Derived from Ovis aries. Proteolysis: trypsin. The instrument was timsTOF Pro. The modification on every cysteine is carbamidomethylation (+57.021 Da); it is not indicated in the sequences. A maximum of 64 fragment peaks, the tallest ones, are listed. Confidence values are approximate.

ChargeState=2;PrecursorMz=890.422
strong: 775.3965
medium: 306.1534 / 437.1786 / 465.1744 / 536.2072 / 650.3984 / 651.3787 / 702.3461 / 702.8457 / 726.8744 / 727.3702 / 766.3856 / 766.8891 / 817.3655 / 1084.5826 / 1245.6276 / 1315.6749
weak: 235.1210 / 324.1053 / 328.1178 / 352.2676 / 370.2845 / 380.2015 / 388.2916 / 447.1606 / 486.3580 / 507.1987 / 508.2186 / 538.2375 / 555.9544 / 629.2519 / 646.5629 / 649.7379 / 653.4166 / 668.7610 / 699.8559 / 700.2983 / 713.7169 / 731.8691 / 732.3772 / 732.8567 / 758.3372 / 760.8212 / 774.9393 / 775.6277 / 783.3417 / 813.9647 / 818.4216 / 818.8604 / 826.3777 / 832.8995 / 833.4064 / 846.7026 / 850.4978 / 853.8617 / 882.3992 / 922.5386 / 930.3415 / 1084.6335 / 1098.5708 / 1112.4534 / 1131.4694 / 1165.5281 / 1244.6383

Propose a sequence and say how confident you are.
DDPHACYATVFDKLK, high

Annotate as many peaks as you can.
* 235.1210 = int. PH
* 306.1534 = int. PHA
* 328.1178 = b3
* 370.2845 = y3-H2O
* 388.2916 = y3
* 437.1786 = a4
* 447.1606 = b4-H2O
* 465.1744 = b4
* 507.1987 = b9-H2O++
* 508.2186 = a5
* 536.2072 = b5
* 629.2519 = int. PHACY
* 650.3984 = y5
* 726.8744 = y12++
* 727.3702 = y12++ isotope
* 760.8212 = b13++
* 766.3856 = y13-H2O++
* 766.8891 = y13-NH3++
* 775.3965 = y13++
* 817.3655 = b14++
* 832.8995 = y14++
* 833.4064 = y14++ isotope
* 850.4978 = y7
* 930.3415 = b8
* 1084.5826 = y9
* 1112.4534 = b10-H2O
* 1244.6383 = y10
* 1315.6749 = y11

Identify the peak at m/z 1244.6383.
The peak at m/z 1244.6383 is the ion y10, which here means the last 10 residues (CYATVFDKLK), charge 1+.